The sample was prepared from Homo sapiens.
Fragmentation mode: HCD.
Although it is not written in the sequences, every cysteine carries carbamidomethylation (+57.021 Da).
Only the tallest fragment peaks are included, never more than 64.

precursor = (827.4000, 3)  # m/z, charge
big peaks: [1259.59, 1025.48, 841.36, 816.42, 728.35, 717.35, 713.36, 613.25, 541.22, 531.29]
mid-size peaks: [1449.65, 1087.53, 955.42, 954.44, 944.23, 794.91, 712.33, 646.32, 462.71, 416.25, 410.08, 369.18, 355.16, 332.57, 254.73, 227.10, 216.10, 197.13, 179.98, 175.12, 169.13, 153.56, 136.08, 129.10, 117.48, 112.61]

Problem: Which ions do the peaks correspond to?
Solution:
| m/z | ion |
|---|---|
| 175.12 | y1 |
| 531.29 | y4 |
| 646.32 | y5 |
| 717.35 | y6 |
| 816.42 | y7 |
| 1087.53 | y10 |
| 1259.59 | y12 |
| 728.35 | y14++ |
| 227.10 | b2 |
| 355.16 | b3 |
| 613.25 | b5 |
| 712.33 | b6 |
| 841.36 | b7 |
| 954.44 | b8 |
| 1025.48 | b9 |
| 169.13 | int(PV-CO) |
| 197.13 | int(PV) |
| 369.18 | int(PVGD) |
| 541.22 | int(PVGDGD) |

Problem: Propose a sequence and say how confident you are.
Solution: PEQEEVELAPVGDGDVVADIQDR 99%

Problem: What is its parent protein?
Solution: Male-enhanced antigen 1 (MEA1, Q16626), residues 77 to 99.

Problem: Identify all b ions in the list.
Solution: b2, b3, b5, b6, b7, b8 and b9.

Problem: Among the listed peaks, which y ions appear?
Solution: y1, y4, y5, y6, y7, y10, y12 and y14.

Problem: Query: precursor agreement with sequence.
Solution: The mass error is +2.7 ppm, as the calculated m/z is 827.3978.